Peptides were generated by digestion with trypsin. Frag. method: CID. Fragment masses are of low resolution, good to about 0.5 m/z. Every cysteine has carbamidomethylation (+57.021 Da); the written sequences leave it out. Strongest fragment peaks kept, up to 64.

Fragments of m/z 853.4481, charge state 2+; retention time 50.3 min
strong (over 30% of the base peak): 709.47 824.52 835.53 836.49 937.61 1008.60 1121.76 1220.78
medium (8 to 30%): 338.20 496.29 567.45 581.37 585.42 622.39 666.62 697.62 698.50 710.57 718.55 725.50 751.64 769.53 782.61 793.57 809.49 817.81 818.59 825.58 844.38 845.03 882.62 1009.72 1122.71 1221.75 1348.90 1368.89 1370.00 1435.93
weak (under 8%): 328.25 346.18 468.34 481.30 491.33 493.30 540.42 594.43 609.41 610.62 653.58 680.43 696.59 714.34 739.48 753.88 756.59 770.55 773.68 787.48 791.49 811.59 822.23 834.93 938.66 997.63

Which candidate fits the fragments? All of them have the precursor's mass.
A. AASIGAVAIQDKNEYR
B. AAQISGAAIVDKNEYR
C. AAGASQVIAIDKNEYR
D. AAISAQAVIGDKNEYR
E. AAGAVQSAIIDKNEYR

Pick C, AAGASQVIAIDKNEYR. A count of matched b and y ions gives 10 for A, 11 for B, 21 for C, 11 for D and 16 for E.

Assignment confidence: 99%
Peak labels: 1121.76: y9 | 1008.60: y8 | 824.52: y6 | 709.47: y5 | 937.61: y7 | 1220.78: y10 | 1009.72: y8 M+1 | 844.38: precursor-H2O++ | 718.55: y12++ | 1122.71: y9 M+1 | 782.61: y14++ | 338.20: y2 | 1368.89: b14 | 825.58: y6 M+1 | 698.50: b8 | 585.42: b7 | 581.37: y4 | 769.53: b9 | 1370.00: b14 M+1 | 710.57: y5 M+1 | 1348.90: y11 | 1435.93: y12 | 882.62: b10 | 567.45: b7-H2O | 938.66: y7 M+1 | 680.43: b8-H2O | 997.63: b11 | 773.68: y14-H2O++ | 770.55: b9 M+1 | 468.34: b6-H2O